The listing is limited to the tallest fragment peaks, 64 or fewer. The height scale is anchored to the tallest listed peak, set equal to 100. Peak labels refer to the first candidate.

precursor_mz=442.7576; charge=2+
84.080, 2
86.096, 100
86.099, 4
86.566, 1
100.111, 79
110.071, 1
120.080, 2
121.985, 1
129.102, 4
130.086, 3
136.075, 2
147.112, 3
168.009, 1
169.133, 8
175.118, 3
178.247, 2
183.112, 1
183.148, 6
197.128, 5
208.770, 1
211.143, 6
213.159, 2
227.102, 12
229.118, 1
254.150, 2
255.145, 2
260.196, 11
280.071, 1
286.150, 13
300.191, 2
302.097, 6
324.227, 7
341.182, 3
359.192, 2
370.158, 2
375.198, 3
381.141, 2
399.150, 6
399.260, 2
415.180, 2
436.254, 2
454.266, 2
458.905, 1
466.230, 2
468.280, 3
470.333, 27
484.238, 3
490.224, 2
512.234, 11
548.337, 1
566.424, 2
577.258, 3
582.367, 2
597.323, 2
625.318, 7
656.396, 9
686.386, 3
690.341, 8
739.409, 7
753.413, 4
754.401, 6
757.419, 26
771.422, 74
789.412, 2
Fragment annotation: 147.112: y1+, 260.196: y2+, 470.333: y4+, 300.191: y5++, 656.396: y6+, 771.422: y7+, 229.118: b2+, 415.180: b4+, 512.234: b5+, 625.318: b6+, 129.102: y1-H2O+, 130.086: y1-NH3+, 753.413: y7-H2O+, 754.401: y7-NH3+, 484.238: a5+, 597.323: a6+, 183.148: internal PI-CO, 211.143: internal PI, 227.102: internal EP, 302.097: internal DGE, 324.227: internal PIL, 399.150: internal DGEP, 84.080: K-NH3 immonium, 86.096: L/I immonium
Rank 1: IDGEPILK
Confidence: secure, 99%
PTMs: none
Theoretical neutral mass: 883.5015 Da
Matched intensity: 60%
Bond coverage: 7 of 7
Residues the ladder does not order: none

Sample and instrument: In terms of species, the sample is from Prevotella intermedia ATCC 25611 = DSM 20706. Conditions of this sample: strain: ATCC 25611. The enzyme used for digestion was trypsin. MS/MS acquired on Orbitrap Fusion Lumos.